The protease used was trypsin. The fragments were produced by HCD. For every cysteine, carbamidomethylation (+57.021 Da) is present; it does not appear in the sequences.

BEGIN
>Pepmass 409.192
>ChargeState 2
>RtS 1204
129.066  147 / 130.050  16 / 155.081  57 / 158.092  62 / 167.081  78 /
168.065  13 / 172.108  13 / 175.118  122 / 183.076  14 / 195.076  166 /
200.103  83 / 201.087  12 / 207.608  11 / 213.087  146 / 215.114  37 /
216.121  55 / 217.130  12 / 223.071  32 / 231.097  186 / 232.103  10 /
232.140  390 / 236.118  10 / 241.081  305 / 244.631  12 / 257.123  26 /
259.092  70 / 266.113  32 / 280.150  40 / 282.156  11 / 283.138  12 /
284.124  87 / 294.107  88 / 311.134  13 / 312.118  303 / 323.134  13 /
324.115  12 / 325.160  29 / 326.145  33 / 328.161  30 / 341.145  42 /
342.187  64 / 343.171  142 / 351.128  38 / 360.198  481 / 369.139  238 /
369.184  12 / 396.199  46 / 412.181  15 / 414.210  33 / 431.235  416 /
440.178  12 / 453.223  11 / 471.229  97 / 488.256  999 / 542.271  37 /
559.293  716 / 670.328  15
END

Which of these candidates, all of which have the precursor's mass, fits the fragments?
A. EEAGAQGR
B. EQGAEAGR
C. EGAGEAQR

The answer is A.

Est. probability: 99%
Assignments:
- internal AG, 129.066
- y1-NH3+, 158.092
- internal AQ-CO, 172.108
- y1+, 175.118
- internal EA-H2O, 183.076
- internal AQ, 200.103
- internal EA, 201.087
- y4-NH3++, 207.608
- y2-NH3+, 215.114
- y4++, 216.121
- a2+, 231.097
- y2+, 232.140
- y5-NH3++, 236.118
- b2-H2O+, 241.081
- y5++, 244.631
- internal GAQ, 257.123
- b2+, 259.092
- y6++, 280.150
- b3-H2O+, 312.118
- internal AGAQ, 328.161
- y3-H2O+, 342.187
- y3-NH3+, 343.171
- y3+, 360.198
- b4-H2O+, 369.139
- y4-NH3+, 414.210
- y4+, 431.235
- b5-H2O+, 440.178
- y5-NH3+, 471.229
- y5+, 488.256
- y6-NH3+, 542.271
- y6+, 559.293
- y7-H2O+, 670.328